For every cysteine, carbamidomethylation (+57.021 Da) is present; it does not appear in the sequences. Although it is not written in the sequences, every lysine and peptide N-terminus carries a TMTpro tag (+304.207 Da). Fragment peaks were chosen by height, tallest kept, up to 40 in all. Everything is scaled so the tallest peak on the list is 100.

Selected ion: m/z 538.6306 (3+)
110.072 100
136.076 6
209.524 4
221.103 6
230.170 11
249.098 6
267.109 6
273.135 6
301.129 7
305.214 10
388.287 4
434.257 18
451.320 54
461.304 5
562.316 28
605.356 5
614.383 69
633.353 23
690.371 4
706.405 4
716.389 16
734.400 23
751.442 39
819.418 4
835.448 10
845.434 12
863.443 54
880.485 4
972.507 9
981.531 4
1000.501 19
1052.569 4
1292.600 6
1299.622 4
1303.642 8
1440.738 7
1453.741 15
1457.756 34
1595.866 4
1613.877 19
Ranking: {"EQATEHYK": "99%"}
Mods: only the fixed ones | Monoisotopic mass: 1612.8706 Da | Share of listed intensity explained: 83% | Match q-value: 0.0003 | From protein: Nuclear mitotic apparatus protein 1 isoform X1 (NUMA1, A0A9F5J818) | Position in protein: 1530-1537
Assignments:
110.072 immonium H
614.383 y2
451.320 y1
863.443 b5
751.442 y3
562.316 b2
633.353 b3
734.400 b4
1000.501 b6
1613.877 prec
434.257 b1
716.389 b4-H2O
845.434 b5-H2O
305.214 cleaved tag
835.448 a5
972.507 a6
301.129 int HY
273.135 int HY-CO
267.109 int EH
249.098 int EH-H2O
136.076 immonium Y
605.356 a3
981.531 y5
880.485 y4
706.405 a4
1052.569 y6

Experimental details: The sample originates from Python bivittatus. Conditions of this sample: material: heart ventricle tissue; mixed: pooled feeding timepoints (TMT multiplex). Enzyme: trypsin. Instrument: Q Exactive HF-X. Note that fragments of known charge are reported as if singly charged.